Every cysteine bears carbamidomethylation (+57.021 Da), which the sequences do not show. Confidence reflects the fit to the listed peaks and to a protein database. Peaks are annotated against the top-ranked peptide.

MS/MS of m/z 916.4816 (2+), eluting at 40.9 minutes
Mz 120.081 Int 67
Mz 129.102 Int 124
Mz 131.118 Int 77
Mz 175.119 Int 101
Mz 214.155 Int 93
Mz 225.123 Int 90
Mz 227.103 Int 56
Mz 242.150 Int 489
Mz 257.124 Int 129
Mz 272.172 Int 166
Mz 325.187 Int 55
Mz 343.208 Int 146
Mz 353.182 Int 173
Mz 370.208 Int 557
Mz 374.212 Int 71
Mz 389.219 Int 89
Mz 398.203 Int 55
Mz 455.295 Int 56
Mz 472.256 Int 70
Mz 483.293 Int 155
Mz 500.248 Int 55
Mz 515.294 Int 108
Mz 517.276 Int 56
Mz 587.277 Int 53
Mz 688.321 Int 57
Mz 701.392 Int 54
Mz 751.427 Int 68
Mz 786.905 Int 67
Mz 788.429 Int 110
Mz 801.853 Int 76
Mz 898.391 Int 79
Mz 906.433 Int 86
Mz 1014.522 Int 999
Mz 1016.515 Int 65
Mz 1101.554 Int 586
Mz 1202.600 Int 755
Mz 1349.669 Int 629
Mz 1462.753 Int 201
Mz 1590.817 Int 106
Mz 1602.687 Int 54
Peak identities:
175.12: y1 +R
272.17: y2 +P
343.21: y3 +A
515.29: y5 +TA
701.39: y7 +SV
788.43: y8 +S
1014.52: y10 +PE
1101.55: y11 +S
1202.60: y12 +T
1349.67: y13 +F
1462.75: y14 +L
1590.82: y15 +Q
242.15: b2 +IQ
370.21: b3 +Q
483.29: b4 +L
786.91: y15-H2O++
225.12: b2-NH3
353.18: b3-NH3
214.16: a2
455.30: a4
227.10: internal PE
257.12: internal QQ
389.22: internal QLF
517.28: internal QQLF
120.08: imm F
Sequence: IQQLFTSPESSVTAAPR
Match confidence: near certain
Precursor mass error: +0.6 ppm
Intensity explained: 85%
Protein match: Protein FAM3A (FAM3A, P98173)
Residues: 37-53
Taxon: Homo sapiens

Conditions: The sample comes from Homo sapiens. The protease used was trypsin. Ions fragmented via HCD.